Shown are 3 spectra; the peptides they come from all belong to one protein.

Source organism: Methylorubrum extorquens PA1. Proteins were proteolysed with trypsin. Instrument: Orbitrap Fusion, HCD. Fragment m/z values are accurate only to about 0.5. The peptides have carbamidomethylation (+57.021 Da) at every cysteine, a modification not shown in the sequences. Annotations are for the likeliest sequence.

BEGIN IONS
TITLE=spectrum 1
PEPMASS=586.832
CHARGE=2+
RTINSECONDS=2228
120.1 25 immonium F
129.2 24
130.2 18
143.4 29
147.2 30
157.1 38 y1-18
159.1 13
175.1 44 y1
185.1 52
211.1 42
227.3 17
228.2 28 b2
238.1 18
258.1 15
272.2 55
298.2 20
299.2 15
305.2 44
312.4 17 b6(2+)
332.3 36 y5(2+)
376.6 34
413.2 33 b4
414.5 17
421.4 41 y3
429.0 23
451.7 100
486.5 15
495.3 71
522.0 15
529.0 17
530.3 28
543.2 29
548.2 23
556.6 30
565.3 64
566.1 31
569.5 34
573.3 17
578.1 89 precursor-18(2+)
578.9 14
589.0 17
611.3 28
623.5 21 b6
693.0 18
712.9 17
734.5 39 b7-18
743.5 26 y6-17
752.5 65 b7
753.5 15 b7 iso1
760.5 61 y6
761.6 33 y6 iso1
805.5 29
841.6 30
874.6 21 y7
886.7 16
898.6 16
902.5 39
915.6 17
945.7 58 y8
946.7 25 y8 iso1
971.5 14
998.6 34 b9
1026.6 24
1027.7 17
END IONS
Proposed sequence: ARANPIEVFR, probability 0.99

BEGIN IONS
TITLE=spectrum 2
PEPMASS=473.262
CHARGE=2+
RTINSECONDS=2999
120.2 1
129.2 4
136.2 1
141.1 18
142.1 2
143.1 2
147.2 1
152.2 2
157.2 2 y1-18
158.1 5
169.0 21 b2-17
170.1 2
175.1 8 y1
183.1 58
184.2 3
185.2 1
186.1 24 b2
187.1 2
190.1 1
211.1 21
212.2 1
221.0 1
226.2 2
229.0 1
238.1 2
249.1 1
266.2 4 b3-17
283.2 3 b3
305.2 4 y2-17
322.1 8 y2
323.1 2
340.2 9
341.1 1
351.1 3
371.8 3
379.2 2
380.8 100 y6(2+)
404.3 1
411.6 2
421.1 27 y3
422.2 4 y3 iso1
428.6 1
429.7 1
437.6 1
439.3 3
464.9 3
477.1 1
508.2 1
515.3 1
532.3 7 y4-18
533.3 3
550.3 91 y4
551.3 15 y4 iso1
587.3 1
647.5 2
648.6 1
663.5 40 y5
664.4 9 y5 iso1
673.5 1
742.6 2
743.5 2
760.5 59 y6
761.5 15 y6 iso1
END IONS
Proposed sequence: ANPIEVFR, probability 0.99

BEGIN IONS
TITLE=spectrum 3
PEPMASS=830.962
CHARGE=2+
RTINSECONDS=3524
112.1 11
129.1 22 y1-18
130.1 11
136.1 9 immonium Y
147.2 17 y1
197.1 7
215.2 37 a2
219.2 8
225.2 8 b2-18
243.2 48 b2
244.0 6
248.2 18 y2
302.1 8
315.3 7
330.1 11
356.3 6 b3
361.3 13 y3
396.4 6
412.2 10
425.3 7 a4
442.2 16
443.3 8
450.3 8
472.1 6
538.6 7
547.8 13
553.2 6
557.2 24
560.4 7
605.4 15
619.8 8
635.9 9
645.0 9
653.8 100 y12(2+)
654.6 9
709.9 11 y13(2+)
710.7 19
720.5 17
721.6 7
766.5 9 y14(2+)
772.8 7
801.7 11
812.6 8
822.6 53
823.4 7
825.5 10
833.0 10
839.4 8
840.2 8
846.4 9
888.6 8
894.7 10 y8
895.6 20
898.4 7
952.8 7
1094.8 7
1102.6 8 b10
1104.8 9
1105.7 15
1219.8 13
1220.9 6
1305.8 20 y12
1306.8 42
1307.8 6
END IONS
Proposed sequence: EIIPDAKYGDVVLTK, probability 0.99

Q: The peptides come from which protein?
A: Small ribosomal subunit protein uS7 (rpsG, A9W4P7).

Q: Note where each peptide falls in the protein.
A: EIIPDAKYGDVVLTK (11-25), ARANPIEVFR (54-63), ANPIEVFR (56-63).

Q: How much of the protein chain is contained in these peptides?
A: Together they cover 25 out of 156 residues (16%).